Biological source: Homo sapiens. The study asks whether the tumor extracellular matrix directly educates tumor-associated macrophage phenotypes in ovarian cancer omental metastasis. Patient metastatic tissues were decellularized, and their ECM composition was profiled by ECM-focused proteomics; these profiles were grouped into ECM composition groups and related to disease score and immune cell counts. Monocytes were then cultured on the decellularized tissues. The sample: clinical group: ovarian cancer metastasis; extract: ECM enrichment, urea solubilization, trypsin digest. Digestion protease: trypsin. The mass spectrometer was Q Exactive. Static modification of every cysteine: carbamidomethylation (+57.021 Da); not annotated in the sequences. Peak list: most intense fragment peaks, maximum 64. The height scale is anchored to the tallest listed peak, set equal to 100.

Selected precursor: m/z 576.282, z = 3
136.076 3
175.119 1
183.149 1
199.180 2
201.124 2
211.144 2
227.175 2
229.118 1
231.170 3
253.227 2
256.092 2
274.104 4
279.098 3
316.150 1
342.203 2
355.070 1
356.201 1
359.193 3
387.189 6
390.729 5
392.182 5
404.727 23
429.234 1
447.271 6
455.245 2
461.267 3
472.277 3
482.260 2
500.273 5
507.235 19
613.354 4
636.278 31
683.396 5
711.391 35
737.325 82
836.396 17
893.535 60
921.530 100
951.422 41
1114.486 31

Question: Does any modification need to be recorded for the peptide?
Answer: Nope.

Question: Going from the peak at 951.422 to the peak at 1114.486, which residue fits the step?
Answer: A difference of 163.064 is observed; it matches tyrosine (Y), residue mass 163.063.

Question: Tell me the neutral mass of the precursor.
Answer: 1725.824 Da, found by subtracting 1.00728 from the m/z and multiplying the difference by 3.

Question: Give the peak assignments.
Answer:
136.076 immonium Y
175.119 y_1
199.180 internal LL-CO
201.124 internal VT
227.175 internal LL
229.118 internal DL
256.092 b_3-H2O
274.104 b_3
279.098 internal YD
316.150 internal SDL
342.203 internal DLL
359.193 a_4
387.189 b_4
392.182 internal LYD
429.234 internal SDLL
472.277 a_5
482.260 b_5-H2O
500.273 b_5
507.235 y_4
613.354 b_6
636.278 y_5
737.325 y_6
836.396 y_7
951.422 y_8
1114.486 y_9

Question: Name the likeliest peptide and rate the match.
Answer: ASDLLLYDVTENSMR
Assignment confidence: 0.99